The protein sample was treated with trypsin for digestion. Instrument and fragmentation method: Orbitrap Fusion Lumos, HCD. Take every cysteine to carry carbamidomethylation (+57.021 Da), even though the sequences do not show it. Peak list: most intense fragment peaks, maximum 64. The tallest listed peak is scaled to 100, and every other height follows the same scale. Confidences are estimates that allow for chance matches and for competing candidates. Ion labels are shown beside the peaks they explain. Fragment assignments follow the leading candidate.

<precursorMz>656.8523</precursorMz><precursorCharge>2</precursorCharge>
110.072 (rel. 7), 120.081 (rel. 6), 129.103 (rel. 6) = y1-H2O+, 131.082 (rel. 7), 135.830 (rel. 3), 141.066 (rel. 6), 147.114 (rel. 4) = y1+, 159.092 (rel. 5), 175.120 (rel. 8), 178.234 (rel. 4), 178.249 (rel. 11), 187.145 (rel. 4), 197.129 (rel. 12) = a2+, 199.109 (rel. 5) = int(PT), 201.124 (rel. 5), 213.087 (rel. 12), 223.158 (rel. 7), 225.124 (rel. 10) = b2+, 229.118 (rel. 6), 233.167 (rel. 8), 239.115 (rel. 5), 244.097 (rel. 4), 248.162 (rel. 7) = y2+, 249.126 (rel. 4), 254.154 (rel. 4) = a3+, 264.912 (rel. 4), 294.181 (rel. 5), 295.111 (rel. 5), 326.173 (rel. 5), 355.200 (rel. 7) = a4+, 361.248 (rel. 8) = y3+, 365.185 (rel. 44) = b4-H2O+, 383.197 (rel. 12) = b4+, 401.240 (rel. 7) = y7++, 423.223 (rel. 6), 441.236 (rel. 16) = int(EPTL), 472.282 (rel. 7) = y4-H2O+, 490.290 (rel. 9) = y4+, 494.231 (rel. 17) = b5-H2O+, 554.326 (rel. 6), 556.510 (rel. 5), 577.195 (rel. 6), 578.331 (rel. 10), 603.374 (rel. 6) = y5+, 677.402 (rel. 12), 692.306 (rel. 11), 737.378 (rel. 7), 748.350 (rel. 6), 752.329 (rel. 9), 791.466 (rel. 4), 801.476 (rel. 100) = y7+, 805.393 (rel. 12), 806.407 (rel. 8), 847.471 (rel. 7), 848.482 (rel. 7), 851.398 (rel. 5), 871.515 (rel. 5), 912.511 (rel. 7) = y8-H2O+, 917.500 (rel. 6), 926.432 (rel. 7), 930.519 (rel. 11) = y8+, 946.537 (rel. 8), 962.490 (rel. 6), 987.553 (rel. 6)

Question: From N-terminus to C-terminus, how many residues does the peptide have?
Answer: The peptide is 12 residues long.

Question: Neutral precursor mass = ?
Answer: Applying (m/z − 1.00728) × 2 yields 1311.690 Da.

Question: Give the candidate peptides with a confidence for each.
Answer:
  [Gln->pyro-Glu]-QLGTEPTLEITK (prob. 99%)

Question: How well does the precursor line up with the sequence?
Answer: By calculation the m/z is 656.8534, which means an error of -1.6 ppm.

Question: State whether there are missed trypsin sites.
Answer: There are none.